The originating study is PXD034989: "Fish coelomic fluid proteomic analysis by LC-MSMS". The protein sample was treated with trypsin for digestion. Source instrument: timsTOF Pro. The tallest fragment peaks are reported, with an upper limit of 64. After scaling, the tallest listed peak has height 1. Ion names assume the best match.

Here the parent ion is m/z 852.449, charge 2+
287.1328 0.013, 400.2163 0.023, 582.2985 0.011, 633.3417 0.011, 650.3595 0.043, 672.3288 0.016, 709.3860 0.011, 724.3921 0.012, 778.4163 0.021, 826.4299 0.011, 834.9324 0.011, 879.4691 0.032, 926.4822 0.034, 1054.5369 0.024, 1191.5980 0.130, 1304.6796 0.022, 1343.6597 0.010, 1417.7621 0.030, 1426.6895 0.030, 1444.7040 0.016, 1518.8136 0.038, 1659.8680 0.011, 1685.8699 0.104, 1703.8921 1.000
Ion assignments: 724.3921 = y6 | 926.4822 = y8 | 1054.5369 = y9 | 1191.5980 = y10 | 1304.6796 = y11 | 1417.7621 = y12 | 709.3860 = y12^2 | 1518.8136 = y13 | 287.1328 = b3 | 400.2163 = b4 | 650.3595 = b6 | 778.4163 = b7 | 879.4691 = b8 | 1343.6597 = b12 | 672.3288 = b12^2 | 1444.7040 = b13 | 633.3417 = b6-NH3 | 1426.6895 = b13-H2O | 1703.8921 = parent
Match: GQTLLHQTTFTDTIK (very high, 99%)
Modified residues: none; Elemental formula: C75H122N20O25; Theoretical neutral mass: 1702.8890 Da; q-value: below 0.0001; Measured neutral mass: 1702.883 Da; Order taken from the database: G1-Q2, F10-D12, I14-K15